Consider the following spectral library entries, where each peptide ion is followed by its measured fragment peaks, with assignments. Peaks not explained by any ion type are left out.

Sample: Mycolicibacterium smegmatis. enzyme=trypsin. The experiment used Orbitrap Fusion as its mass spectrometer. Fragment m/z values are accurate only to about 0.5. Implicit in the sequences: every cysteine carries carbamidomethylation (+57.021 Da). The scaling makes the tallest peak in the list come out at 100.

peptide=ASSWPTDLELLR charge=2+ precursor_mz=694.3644
157.12 : 22 y1-H2O+ / 175.13 : 47 y1+ / 228.16 : 49 b3-H2O+ / 246.08 : 26 b3+ / 288.14 : 28 y2+ / 401.27 : 21 y3+ / 404.20 : 20 a4+ / 414.21 : 18 b4-H2O+ / 478.98 : 56 y8++ / 529.38 : 15 b5+ /
530.33 : 20 y4+ / 643.45 : 40 y5+ / 956.55 : 100 y8+
Estimated probability: 0.99

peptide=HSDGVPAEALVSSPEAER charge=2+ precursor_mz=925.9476
175.18 : 16 y1+ / 197.17 : 10 a2+ / 225.12 : 35 b2+ / 340.28 : 10 b3+ / 375.16 : 17 y3+ / 397.14 : 11 b4+ / 478.20 : 17 b5-H2O+ / 496.26 : 91 b5+ / 497.25 : 23 b5+ 13C / 775.42 : 10 y7+ or b8-H2O+ /
793.36 : 9 b8+ / 874.58 : 16 y8+ / 1058.61 : 18 y10+ / 1059.77 : 11 y10+ 13C / 1076.62 : 34 b11+ / 1187.69 : 10 y11+ / 1355.72 : 100 y13+ / 1356.72 : 65 y13+ 13C
Estimated probability: 0.99